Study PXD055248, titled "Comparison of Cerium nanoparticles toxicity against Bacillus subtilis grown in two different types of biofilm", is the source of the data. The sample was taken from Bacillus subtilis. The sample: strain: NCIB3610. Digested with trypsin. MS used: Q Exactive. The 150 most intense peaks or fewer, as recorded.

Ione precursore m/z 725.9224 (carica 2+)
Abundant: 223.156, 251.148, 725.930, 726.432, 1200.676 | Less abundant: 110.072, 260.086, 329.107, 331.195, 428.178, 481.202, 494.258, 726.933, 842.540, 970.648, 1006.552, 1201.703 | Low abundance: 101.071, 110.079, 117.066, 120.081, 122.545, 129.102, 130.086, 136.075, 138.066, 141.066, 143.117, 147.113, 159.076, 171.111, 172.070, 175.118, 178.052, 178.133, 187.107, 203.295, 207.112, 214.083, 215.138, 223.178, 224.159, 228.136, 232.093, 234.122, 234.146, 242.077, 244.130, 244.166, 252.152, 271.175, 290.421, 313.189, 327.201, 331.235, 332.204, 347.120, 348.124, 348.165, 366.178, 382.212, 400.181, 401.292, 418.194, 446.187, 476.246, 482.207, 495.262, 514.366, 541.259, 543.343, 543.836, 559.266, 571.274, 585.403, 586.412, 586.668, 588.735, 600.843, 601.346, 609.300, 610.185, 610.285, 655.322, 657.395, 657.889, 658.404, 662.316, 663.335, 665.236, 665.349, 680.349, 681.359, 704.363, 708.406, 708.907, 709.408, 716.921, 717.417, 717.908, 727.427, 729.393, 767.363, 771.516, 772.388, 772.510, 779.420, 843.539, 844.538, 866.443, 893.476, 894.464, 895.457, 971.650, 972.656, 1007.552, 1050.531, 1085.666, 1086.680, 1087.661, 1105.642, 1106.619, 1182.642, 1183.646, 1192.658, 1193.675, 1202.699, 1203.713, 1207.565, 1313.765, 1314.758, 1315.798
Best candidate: HLDDKASVALLLR
Reliability: 99%
Modified residues: none | Formula: C64H111N19O19 | Calculated mass: 1449.8304 Da | Error: -0.1 ppm | Cleavages seen: 11 of 12 | Protein: Putative aminopeptidase YhfE (yhfE, O07603)
Identified fragments: 110.072 = H immonium; 141.066 = internal AS-H2O; 143.117 = internal VA-CO; 159.076 = internal AS; 171.111 = internal VA; 175.118 = y1+; 187.107 = internal SV; 223.156 = a2+; 224.159 = a2+ isotope; 244.130 = internal DK; 251.148 = b2+; 252.152 = b2+ isotope; 271.175 = y2-NH3+; 348.165 = b3-H2O+; 366.178 = b3+; 401.292 = y3+; 481.202 = b4+; 482.207 = b4+ isotope; 514.366 = y4+; 543.343 = y10++; 585.403 = y5+; 586.412 = y5+ isotope; 600.843 = y11++; 601.346 = y11++ isotope; 609.300 = b5+; 657.395 = y12++; 662.316 = b6-H2O+; 680.349 = b6+; 681.359 = b6+ isotope; 716.921 = precursor-H2O++; 717.417 = precursor-H2O++ isotope; 767.363 = b7+; 771.516 = y7+; 842.540 = y8+; 843.539 = y8+ isotope; 844.538 = y8+ 2nd isotope; 866.443 = b8+; 970.648 = y9+; 971.650 = y9+ isotope; 972.656 = y9+ 2nd isotope; 1085.666 = y10+; 1183.646 = y11-NH3+; 1200.676 = y11+; 1313.765 = y12+; 1314.758 = y12+ isotope